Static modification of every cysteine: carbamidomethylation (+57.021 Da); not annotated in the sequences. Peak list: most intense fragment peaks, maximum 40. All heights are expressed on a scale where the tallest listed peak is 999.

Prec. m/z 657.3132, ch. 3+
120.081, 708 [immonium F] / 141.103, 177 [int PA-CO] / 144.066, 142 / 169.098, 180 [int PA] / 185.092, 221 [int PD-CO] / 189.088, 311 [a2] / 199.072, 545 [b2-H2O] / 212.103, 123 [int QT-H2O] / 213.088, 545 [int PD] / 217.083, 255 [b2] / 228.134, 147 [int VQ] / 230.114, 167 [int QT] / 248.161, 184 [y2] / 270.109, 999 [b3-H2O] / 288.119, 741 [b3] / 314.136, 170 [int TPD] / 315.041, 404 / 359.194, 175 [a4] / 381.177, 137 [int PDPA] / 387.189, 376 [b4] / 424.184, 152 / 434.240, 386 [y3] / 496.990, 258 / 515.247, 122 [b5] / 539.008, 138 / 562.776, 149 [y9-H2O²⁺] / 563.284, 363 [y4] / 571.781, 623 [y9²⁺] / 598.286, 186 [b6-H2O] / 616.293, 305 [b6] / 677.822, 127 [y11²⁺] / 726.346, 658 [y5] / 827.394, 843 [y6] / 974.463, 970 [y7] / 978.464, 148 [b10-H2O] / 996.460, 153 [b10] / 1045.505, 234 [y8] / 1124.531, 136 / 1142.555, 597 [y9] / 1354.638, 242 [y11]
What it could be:
#1 DTAVQTPDPAFTYEWTK (99%)
Modified residues: none
Molecular formula: C90H128N20O30
Monoisotopic mass: 1968.9105 Da
Mass error: +3.7 ppm
Matched intensity: 91%
Bond coverage: 13 of 16
Protein match: Uncharacterized protein C19orf44 (C19orf44, Q9H6X5)
Protein's organism: Homo sapiens
Order not shown by the fragments: D1-T2, P7-D8, T16-K17

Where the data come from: Material from Homo sapiens was analysed. Digestion protease: trypsin. The peptide ions were fragmented by HCD.